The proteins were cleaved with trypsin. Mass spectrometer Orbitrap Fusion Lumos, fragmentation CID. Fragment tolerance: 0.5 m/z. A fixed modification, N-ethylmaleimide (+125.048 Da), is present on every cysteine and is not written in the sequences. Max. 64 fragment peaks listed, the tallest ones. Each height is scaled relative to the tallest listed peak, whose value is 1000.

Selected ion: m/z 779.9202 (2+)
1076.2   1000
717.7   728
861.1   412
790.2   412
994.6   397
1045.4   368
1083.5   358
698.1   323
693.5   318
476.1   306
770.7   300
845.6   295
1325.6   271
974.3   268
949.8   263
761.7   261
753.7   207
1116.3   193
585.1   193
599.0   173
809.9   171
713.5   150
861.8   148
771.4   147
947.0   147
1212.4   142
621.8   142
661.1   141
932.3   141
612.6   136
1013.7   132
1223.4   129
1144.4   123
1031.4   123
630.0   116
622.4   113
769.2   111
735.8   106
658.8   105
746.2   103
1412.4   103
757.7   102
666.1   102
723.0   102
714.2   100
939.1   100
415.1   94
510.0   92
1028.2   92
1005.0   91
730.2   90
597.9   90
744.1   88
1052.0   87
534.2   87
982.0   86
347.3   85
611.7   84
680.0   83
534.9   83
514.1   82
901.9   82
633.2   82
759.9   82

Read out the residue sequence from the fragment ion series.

The precursor at m/z 779.9202, charge 2+, has a neutral mass of 1557.826 Da.

y series read C-terminus first; origin at water plus a proton (19.018):
y ion 476.1: +457.1 = a stretch of undetermined residues
y ion 661.1: +185.0 = tentatively A + N, or G + K/Q, order unknown
y ion 790.2: +129.1 = E
y ion 861.1: +70.9 = A
y ion 974.3: +113.2 = L/I
y ion 1045.4: +71.1 = A
y ion 1116.3: +70.9 = A
Subtracting the last y ion from MH+: 442.5 = a stretch of undetermined residues

b ladder as read from the N-terminus, with a proton (1.007) as the base:
b ion 514.1: +513.1 = a stretch of undetermined residues
b ion 585.1: +71.0 = A
b ion 698.1: +113.0 = L/I
b ion 769.2: +71.1 = A
b ion 1083.5: +314.3 = tentatively K/Q + W, order unknown
b ion 1212.4: +128.9 = E
b ion 1325.6: +113.2 = L/I
b ion 1412.4: +86.8 = S
Subtract the last b ion from the whole peptide (MH+, less water): 128.4 = K/Q

That gives [gap 442.5]AALAE[gap 185.0]ELS(K/Q); these steps do not settle the rest. I and L are not distinguished.

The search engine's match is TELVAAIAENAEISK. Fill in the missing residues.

The gap of 442.5 is TELV, calculated 442.243.
The gap of 185.0 is NA, calculated 185.080.
The peptide's calculated mass is 1557.825 Da.

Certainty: 0.99
Peaks accounted for:
a4 415.1
y4 476.1
b5 514.1
b6 585.1
y6 661.1
b7 698.1
b8 769.2
parent-18^2+ 770.7
y7 790.2
y8 861.1
y9 974.3
y10 1045.4
b11 1083.5
y11 1116.3
b12 1212.4
b13 1325.6
b14 1412.4